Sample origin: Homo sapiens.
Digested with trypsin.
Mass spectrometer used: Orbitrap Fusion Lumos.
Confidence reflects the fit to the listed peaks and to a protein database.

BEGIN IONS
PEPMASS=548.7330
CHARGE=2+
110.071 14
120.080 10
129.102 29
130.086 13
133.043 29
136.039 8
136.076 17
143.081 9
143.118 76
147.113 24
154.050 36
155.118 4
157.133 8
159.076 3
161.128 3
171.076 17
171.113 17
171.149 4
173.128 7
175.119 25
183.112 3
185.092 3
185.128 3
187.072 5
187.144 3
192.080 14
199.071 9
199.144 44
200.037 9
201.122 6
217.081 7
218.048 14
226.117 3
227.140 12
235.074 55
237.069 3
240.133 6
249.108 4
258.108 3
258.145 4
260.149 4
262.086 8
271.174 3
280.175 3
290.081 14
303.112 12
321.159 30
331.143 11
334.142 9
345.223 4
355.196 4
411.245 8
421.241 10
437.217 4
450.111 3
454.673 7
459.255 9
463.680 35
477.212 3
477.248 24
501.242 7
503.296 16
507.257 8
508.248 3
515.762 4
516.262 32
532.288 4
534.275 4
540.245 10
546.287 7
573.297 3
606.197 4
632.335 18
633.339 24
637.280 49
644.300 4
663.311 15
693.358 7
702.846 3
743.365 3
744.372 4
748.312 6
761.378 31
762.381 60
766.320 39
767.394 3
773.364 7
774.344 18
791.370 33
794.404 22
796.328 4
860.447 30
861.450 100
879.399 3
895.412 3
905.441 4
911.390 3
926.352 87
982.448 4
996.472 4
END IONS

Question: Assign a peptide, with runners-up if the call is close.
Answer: {"GIC[Carbamidomethyl]EC[Carbamidomethyl]GVC[Propionamide]K": "90%"}

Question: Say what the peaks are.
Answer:
ion	m/z
y1-18	129.102
y1-17	130.086
imm C(cam)	133.043
a2	143.118
y1	147.113
b2	171.113
y2	321.159
b3	331.143
C[Carbamidomethyl]EC[Carbamidomethyl] internal	450.111
y7-18^2	454.673
y7^2	463.680
y4	477.248
y5	637.280
y6-18	748.312
y6	766.320
y7	926.352

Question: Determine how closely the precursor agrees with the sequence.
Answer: The expected m/z is 548.7328, making the error +0.3 ppm.

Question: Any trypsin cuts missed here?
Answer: None were missed.

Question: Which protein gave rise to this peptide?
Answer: Integrin beta-1 (ITGB1, P05556), residues 611 to 619.

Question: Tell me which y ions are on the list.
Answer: y1, y2, y4, y5, y6 and y7.